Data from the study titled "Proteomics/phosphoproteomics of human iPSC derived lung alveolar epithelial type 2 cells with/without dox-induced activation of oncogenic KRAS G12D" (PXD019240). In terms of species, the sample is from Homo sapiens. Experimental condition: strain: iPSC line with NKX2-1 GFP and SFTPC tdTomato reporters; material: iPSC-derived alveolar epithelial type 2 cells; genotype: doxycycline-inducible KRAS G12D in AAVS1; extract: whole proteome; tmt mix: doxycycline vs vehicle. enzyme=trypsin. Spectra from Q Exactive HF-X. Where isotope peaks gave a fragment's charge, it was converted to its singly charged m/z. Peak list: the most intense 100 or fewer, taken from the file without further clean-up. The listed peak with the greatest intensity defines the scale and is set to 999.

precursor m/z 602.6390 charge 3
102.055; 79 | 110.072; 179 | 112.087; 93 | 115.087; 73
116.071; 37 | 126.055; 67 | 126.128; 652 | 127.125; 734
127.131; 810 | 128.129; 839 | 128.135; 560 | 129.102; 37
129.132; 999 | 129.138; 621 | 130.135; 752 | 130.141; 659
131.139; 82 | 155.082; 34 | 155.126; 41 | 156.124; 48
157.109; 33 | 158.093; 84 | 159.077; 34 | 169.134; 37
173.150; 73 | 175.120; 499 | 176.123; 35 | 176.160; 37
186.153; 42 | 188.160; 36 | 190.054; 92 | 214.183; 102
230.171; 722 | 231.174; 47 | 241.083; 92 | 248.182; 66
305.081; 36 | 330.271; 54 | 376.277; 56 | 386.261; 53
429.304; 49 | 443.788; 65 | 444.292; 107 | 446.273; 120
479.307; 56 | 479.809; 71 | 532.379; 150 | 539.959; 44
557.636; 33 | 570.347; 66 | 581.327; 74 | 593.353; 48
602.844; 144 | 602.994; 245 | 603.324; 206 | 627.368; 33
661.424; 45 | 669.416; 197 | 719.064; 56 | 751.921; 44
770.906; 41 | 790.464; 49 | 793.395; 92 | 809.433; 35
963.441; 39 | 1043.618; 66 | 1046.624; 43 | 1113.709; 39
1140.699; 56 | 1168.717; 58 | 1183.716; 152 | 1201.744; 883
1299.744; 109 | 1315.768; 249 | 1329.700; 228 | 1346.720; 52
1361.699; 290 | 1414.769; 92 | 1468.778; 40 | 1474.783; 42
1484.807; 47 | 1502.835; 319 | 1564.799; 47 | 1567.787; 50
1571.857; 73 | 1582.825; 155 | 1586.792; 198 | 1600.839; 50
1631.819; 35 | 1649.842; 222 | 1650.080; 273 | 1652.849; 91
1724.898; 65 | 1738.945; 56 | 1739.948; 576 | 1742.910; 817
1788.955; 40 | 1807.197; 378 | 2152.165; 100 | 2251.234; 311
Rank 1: [Acetyl]-M[Oxidation]DADDSRAPK[TMT6plex]GSLR [probable]
Modified residues: acetylation on the N-terminus, oxidation on M1 and a TMT 6/10/11-plex tag on K10; Calculated monoisotopic mass: 1804.8941 Da; Precursor mass error: +0.6 ppm; Share of listed intensity explained: 51%; Cleavages seen: 7 of 13; Protein: ATP-dependent 6-phosphofructokinase, platelet type (PFKP, Q01813); Neutral mass: 1804.895 Da
Fragment matches: 112.087: Imm-R-NH3; 126.128: reporter; 127.125: reporter; 127.131: reporter; 128.129: reporter; 128.135: reporter; 129.132: reporter; 129.138: reporter; 130.135: reporter; 130.141: reporter; 131.139: reporter; 157.109: y1-H2O; 158.093: y1-NH3; 175.120: y1; 176.123: y1 iso1; 190.054: b1; 230.171: tag ion; 231.174: tag ion iso1; 241.083: b2-CH4SO; 305.081: b2; 386.261: y5-H2O^2+; 443.788: y6^2+; 479.307: y7^2+; 1113.709: y8; 1183.716: y9-NH3; 1315.768: y10; 1484.807: y12-NH3; 1567.787: b13-CH4SO